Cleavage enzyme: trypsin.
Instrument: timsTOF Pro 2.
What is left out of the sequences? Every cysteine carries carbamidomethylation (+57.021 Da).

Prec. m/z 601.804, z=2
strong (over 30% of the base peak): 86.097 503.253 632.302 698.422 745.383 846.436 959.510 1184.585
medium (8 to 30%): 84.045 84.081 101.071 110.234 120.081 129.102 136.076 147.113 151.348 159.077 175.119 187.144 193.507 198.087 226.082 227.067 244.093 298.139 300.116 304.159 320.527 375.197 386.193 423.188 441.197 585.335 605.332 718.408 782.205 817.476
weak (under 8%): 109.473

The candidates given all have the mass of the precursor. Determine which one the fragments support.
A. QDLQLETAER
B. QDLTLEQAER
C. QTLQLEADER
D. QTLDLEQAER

Chosen: B (QDLTLEQAER). The b and y ion matches total 6 for A, 9 for B, 2 for C and 6 for D.

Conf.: 0.99
Assigned peaks: 175.119: y1, 304.159: y2, 375.197: y3, 503.253: y4, 632.302: y5, 745.383: y6, 846.436: y7, 959.510: y8, 244.093: b2, 226.082: b2-H2O, 227.067: b2-NH3, 441.197: b4-NH3, 101.071: a1, 84.045: imm E-H2O, 86.097: imm L/I